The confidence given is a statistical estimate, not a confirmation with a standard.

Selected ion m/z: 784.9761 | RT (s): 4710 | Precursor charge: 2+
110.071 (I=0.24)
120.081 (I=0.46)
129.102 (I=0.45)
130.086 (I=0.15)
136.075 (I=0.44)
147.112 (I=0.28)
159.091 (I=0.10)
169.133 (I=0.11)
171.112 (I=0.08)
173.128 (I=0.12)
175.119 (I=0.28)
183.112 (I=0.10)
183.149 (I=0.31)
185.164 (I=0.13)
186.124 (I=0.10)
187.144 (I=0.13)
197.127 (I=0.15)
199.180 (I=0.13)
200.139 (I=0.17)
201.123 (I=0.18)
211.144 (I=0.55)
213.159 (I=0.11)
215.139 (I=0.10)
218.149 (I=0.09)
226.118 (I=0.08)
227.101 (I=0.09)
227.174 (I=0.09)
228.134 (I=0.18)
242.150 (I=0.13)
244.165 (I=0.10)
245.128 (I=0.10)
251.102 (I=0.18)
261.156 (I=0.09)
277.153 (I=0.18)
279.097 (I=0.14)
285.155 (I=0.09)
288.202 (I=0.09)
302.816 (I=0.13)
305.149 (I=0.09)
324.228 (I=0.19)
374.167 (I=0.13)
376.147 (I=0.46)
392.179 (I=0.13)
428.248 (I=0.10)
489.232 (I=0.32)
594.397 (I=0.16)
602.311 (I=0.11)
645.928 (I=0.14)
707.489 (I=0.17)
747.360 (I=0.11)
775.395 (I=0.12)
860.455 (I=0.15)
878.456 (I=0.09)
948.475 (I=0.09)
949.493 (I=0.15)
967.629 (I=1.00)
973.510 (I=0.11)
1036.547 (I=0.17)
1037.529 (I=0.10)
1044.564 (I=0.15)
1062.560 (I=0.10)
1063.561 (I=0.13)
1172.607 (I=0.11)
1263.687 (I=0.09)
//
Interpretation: DYPLIPVGKLVLNK (prob. 0.90)
Modifications: none
Chemical formula: C75H125N17O19
Matched intensity: 36%
Bond coverage: 6 of 13
Source protein: Catalase (Cat, P24270)
Taxon: Mus musculus
Measured neutral mass: 1567.938 Da
Marked peaks: 967.63 -> y(9); 376.15 -> b(3); 129.10 -> y(1)-H2O; 136.08 -> Y immonium; 489.23 -> b(4); 147.11 -> y(1); 324.23 -> int. PLI; 251.10 -> a(2); 594.40 -> int. PVGKLV; 130.09 -> y(1)-NH3; 645.93 -> y(12)^2; 279.10 -> b(2); 602.31 -> b(5); 261.16 -> y(2)

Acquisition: The analysed material came from Mus musculus. Recorded for this sample: strain: C57BL/6; material: jejunum enterocytes. The enzyme used for digestion was trypsin. Note that fragmentation was by HCD.